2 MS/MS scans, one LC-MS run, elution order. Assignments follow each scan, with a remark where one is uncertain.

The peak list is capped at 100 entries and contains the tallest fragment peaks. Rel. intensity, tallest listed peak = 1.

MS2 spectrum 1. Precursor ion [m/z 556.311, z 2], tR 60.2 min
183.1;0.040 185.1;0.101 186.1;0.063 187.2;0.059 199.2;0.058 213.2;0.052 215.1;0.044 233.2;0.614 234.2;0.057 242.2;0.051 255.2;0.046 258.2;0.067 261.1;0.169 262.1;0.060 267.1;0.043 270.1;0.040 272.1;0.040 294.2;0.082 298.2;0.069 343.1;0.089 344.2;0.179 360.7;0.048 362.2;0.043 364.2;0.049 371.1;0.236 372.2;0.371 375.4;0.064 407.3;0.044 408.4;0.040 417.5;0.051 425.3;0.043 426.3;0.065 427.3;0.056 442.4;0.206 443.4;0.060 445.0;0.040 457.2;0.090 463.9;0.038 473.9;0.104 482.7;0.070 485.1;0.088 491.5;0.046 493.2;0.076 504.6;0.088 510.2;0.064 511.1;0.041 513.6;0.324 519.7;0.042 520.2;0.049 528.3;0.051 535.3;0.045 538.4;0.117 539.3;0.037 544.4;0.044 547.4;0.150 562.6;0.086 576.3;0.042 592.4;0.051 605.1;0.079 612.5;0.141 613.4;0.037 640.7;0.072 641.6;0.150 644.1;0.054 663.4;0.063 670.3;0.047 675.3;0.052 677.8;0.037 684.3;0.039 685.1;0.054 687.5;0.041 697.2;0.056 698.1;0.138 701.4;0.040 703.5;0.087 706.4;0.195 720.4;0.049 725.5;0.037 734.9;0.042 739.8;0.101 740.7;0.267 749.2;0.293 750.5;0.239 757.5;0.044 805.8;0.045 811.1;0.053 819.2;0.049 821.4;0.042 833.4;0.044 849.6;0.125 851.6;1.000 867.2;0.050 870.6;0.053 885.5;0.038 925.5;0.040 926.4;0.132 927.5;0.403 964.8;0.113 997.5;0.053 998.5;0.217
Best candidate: FLTSQQLFK (0.90)
Interpreted peaks: 294.2 is y2+, 407.3 is y3+, 535.3 is y4+, 663.4 is y5+, 851.6 is y7+, 964.8 is y8+, 261.1 is b2+, 362.2 is b3+, 344.2 is b3-H2O+, 233.2 is a2+, 547.4 is parent-H2O++

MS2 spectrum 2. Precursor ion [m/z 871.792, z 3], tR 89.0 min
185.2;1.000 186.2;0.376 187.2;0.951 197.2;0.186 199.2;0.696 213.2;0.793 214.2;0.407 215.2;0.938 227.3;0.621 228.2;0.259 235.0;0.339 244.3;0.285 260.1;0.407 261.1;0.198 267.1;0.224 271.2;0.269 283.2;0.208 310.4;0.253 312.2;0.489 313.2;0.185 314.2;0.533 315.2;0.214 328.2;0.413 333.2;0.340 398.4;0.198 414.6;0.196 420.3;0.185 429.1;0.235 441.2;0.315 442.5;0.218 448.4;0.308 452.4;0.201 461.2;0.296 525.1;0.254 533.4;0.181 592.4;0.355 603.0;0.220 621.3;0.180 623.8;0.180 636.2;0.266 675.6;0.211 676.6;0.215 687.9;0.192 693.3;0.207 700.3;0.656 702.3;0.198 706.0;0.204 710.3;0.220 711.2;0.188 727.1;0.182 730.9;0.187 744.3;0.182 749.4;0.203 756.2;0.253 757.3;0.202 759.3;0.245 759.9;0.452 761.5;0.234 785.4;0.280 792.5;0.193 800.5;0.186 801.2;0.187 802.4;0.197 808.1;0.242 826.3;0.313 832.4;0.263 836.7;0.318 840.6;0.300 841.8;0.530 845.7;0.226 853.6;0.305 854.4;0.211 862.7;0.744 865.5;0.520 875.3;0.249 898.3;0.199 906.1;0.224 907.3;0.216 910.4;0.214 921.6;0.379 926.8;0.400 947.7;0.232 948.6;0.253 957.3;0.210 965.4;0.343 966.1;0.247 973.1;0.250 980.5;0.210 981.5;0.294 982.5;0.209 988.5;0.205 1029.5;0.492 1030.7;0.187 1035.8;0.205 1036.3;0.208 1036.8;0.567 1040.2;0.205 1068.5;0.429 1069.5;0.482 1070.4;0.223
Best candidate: no reliable match

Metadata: Material from Mus musculus was analysed. Conditions of this sample: material: oncogene-expressing (E1A, HRas G12V) mouse embryonic fibroblasts; genotype: Rnf144b knockdown (shRNA); medium: DMEM with 10% FBS. Protease used: trypsin. Fragmentation by HCD; spectra measured on Orbitrap Eclipse. MS2 resolution: low (0.5 m/z tolerance).